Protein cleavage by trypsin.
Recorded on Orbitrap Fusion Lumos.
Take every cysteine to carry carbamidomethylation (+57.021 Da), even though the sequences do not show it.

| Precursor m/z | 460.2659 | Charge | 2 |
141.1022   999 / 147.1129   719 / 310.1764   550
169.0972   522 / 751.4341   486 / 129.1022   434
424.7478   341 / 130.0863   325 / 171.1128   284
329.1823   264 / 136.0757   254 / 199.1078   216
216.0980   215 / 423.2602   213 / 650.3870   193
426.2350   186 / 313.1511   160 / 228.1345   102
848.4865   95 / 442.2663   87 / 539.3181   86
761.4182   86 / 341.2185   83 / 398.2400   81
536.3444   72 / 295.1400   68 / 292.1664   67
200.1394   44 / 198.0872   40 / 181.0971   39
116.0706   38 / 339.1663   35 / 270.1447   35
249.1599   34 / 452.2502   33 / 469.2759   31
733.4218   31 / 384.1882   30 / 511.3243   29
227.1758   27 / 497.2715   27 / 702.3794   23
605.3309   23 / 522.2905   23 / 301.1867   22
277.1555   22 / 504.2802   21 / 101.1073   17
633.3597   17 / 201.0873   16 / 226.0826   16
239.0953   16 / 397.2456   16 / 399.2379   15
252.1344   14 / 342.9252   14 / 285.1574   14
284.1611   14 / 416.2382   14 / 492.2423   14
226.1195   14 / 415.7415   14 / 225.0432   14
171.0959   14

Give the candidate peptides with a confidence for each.
* APTNILYK: 99%

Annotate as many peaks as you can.
a(2)+: 141.10
y(1)+: 147.11
y(2)+: 310.18
b(2)+: 169.10
y(6)+: 751.43
y(1)-H2O+: 129.10
y(7)++: 424.75
y(1)-NH3+: 130.09
int. PT-CO: 171.11
int. TNI: 329.18
imm. Y: 136.08
int. PT: 199.11
int. TN: 216.10
y(3)+: 423.26
y(5)+: 650.39
int. PTNI: 426.24
int. PTN: 313.15
int. NI: 228.13
y(7)+: 848.49
int. TNIL: 442.27
int. PTNIL: 539.32
int. NIL: 341.22
y(4)+: 536.34
int. PTN-H2O: 295.14
y(2)-H2O+: 292.17
int. NI-CO: 200.14
int. TN-H2O: 198.09
int. PT-H2O: 181.10
b(3)+: 270.14
int. LY-CO: 249.16
a(5)+: 469.28
y(6)-H2O+: 733.42
b(4)+: 384.19
int. IL: 227.18
b(5)+: 497.27
int. PTNILY: 702.38
int. LY: 277.16
int. NILY: 504.28
imm. K: 101.11
y(5)-NH3+: 633.36
b(3)-H2O+: 252.13
y(7)-NH3++: 416.24
y(7)-H2O++: 415.74

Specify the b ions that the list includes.
b2, b3, b4 and b5.

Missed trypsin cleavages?
No site was missed.

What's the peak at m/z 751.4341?
It is y(6)+ at m/z 751.4341: the last 6 residues (TNILYK), charge 1+.